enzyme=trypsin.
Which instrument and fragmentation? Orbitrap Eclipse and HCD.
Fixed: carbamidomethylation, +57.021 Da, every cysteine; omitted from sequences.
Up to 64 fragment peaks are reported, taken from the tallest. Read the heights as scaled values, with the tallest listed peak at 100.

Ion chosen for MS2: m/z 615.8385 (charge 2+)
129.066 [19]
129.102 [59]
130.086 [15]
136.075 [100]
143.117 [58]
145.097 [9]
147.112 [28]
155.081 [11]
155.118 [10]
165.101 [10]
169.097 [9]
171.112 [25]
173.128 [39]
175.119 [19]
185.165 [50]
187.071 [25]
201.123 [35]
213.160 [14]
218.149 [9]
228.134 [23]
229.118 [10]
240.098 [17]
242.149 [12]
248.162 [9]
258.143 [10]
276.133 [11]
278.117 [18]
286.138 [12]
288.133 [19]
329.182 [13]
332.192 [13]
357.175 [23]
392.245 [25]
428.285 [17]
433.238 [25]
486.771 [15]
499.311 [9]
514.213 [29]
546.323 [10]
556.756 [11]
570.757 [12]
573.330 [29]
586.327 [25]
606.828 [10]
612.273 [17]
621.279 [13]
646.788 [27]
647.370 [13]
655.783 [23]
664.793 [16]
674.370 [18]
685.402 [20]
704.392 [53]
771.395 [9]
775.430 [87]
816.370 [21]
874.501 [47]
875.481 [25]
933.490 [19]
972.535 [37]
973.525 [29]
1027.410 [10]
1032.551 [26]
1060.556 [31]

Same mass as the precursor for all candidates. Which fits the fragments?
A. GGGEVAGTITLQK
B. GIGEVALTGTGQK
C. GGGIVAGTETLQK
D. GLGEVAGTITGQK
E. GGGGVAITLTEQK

GLGEVAGTITGQK, choice D. Ion types: b and y; matched: 1 for A, 10 for B, 1 for C, 12 for D and 1 for E.

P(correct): 0.99
Annotation: 147.112 (y1), 332.192 (y3), 433.238 (y4), 546.323 (y5), 647.370 (y6), 704.392 (y7), 775.430 (y8), 874.501 (y9), 1060.556 (y11), 171.112 (b2), 228.134 (b3), 357.175 (b4), 129.102 (y1-H2O), 130.086 (y1-NH3), 258.143 (y2-NH3), 143.117 (a2), 329.182 (a4), 606.828 (parent-H2O++), 286.138 (int. GEV)